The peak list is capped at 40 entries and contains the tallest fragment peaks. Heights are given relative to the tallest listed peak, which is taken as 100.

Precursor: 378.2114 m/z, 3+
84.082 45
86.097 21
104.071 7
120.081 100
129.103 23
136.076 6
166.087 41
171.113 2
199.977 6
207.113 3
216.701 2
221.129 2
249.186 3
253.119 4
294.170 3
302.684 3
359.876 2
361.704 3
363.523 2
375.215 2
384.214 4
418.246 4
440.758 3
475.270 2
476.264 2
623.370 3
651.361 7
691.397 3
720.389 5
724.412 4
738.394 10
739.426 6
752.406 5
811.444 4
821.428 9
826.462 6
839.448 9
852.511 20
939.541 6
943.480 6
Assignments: 166.09 = y1 +F; 253.12 = y2 +S; 302.68 = b5(2+); 384.21 = b6(2+) +Y; 440.76 = b7(2+) +L; 738.39 = y6-H2O; 294.17 = b5-NH3(2+); 375.22 = b6-H2O(2+); 475.27 = b8-H2O(2+); 476.26 = internal-TFAR; 84.08 = immonium K-NH3; 86.10 = immonium L/I; 120.08 = immonium F; 136.08 = immonium Y
Best match: KTFARYLSF
Confidence: 0.98
Modified residues: none; Elemental formula: C55H81N13O13; Intensity explained: 62%; Backbone bonds with an ion: 4 of 8; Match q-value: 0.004; From protein: DNA replication licensing factor MCM2 (MCM2, P49736); Position in protein: 816-824; Neutral mass: 1131.612 Da; Order taken from the database: K1-R5

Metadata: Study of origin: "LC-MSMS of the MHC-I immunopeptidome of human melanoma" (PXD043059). Source organism: Homo sapiens. Conditions of this sample: extract: MHC class I immunoprecipitated peptides. The spectra come from peptides that were not subjected to protease digestion. Instrument of acquisition: orbitrap.